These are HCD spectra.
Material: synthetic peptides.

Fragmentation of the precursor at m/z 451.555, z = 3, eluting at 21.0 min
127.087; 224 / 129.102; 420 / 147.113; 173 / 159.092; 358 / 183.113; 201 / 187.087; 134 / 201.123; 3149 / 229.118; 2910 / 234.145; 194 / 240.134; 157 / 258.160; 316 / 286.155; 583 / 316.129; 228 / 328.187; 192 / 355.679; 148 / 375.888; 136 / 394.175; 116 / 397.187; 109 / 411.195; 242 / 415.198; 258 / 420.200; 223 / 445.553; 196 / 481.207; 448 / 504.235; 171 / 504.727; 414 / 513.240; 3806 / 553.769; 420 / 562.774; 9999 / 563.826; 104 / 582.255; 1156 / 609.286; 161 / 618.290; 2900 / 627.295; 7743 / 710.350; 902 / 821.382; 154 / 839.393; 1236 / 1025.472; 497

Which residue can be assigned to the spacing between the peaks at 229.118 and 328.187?
Gap: 99.069 | Match: valine (V) | Residue mass: 99.068

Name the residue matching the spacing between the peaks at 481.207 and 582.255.
Measured gap 101.048 versus residue mass 101.048: a match to threonine (T).

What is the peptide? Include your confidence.
VEVWEKTSC(+57.02)SK
Estimated confidence: 99%

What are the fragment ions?
562.774 = y9^2, 627.295 = y10^2, 513.240 = y8^2, 201.123 = a2, 229.118 = b2, 618.290 = y10-H2O^2, 839.393 = y7, 582.255 = y5, 710.350 = y6, 286.155 = internal VW, 1025.472 = y8, 481.207 = y4, 129.102 = y1-H2O, 553.769 = y9-H2O^2, 504.727 = y8-NH3^2, 159.092 = imm W, 258.160 = internal VW-CO, 415.198 = internal EVW, 411.195 = y7-H2O^2, 316.129 = internal WE, 420.200 = y7^2, 445.553 = precursor-H2O^3, 234.145 = y2, 328.187 = b3, 147.113 = y1, 504.235 = y8-H2O^2, 821.382 = y7-H2O, 355.679 = y6^2, 394.175 = y3, 397.187 = internal EVW-H2O

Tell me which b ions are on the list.
b2 and b3.

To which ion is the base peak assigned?
m/z 562.774 is labelled y9^2, which refers to the last 9 residues (VWEKTSCSK), charge 2+.

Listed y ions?
y1, y2, y3, y4, y5, y6, y7, y8, y9 and y10.

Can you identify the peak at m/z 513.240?
Peak m/z 513.240 -> y8^2: the last 8 residues (WEKTSCSK), charge 2+.